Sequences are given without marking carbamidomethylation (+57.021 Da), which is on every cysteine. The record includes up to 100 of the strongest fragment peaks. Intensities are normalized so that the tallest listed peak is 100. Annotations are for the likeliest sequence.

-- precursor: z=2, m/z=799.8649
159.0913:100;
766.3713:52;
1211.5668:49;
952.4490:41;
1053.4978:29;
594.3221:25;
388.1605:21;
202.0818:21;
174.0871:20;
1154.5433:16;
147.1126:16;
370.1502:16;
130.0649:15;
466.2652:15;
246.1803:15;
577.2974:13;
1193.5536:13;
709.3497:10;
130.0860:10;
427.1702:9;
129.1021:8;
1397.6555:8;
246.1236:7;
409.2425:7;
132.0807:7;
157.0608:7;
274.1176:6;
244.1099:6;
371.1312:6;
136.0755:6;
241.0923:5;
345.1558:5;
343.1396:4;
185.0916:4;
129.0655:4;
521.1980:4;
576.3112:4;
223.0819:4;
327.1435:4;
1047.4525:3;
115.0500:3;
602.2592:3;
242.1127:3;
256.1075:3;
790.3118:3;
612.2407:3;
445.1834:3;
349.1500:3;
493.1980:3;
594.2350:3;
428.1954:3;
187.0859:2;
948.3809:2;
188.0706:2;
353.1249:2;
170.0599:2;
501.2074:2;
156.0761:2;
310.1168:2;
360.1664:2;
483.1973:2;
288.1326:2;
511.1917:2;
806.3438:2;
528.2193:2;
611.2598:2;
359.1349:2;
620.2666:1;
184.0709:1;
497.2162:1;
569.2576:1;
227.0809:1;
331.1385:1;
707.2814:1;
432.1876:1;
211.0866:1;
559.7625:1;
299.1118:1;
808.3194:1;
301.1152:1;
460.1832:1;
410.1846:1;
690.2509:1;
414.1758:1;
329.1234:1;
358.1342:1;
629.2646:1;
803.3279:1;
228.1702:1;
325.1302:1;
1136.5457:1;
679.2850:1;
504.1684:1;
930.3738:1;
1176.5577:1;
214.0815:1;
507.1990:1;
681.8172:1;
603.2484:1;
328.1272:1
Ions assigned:
147.1126  y1
246.1803  y2
409.2425  y3
466.2652  y4
594.3221  y5
709.3497  y6
766.3713  y7
952.4490  y8
1053.4978  y9
1154.5433  y10
1211.5668  y11
1397.6555  y12
202.0818  b2
388.1605  b3
445.1834  b4
129.1021  y1-H2O
130.0860  y1-NH3
228.1702  y2-H2O
577.2974  y5-NH3
569.2576  y10-NH3^2
1193.5536  y11-H2O
184.0709  b2-H2O
370.1502  b3-H2O
371.1312  b3-NH3
427.1702  b4-H2O
528.2193  b5-H2O
629.2646  b6-H2O
174.0871  a2
360.1664  a3
244.1099  internal-WG
246.1236  internal-SW-CO
256.1075  internal-SW-H2O
274.1176  internal-SW
288.1326  internal-TW
301.1152  internal-GDQ
327.1435  internal-WGT-H2O
331.1385  internal-SWG
345.1558  internal-WGT
349.1500  internal-QGY
358.1342  internal-GDQG
359.1349  internal-WGD
432.1876  internal-SWGT
460.1832  internal-TWGD
136.0755  imm Y
159.0913  imm W
Matches:
1. NSWGTTWGDQGYVK, 99%
PTMs: none
Chemical formula: C72H99N19O23
Calculated mass: 1597.7161 Da
Cleavages seen: 12 of 13
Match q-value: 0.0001
Neutral mass: 1597.715 Da

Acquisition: Species in the dataset: Aedes aegypti and Dengue virus. Proteolytic enzyme: trypsin.